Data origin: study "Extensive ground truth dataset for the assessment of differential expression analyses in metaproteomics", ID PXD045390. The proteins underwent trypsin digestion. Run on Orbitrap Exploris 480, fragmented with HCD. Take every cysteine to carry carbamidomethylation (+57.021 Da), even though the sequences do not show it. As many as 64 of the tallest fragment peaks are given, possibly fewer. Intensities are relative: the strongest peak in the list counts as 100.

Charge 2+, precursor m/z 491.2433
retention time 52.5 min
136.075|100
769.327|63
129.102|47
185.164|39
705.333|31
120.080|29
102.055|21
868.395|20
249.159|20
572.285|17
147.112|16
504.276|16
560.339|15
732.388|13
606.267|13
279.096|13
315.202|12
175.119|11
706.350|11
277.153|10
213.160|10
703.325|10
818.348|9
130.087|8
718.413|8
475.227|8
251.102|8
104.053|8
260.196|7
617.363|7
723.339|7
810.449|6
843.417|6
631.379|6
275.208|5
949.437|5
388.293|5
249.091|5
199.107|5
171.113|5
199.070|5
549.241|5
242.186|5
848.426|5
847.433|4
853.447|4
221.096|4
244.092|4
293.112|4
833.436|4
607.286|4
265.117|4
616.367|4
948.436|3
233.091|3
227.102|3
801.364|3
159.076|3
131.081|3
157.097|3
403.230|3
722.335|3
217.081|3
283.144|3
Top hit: IYVMNEGR (prob. 0.75); LVGYMQDR (prob. 0.20)
Another sequence also explains some of the peaks.
Annotated peaks (top candidate): 102.055 is E immonium | 104.053 is M immonium | 136.075 is Y immonium | 175.119 is y1+ | 249.159 is a2+ | 277.153 is b2+ | 475.227 is y4+ | 606.267 is y5+ | 705.333 is y6+ | 868.395 is y7+
Another precursor seems to contribute: TPEKTDEFYESAGDLKK/4 at m/z 490.24, with 147.112 is y1+ | 199.107 is b2+ | 275.208 is y2+ | 388.293 is y3+ | 560.339 is y5+ | 631.379 is y6+ | 801.364 is b7+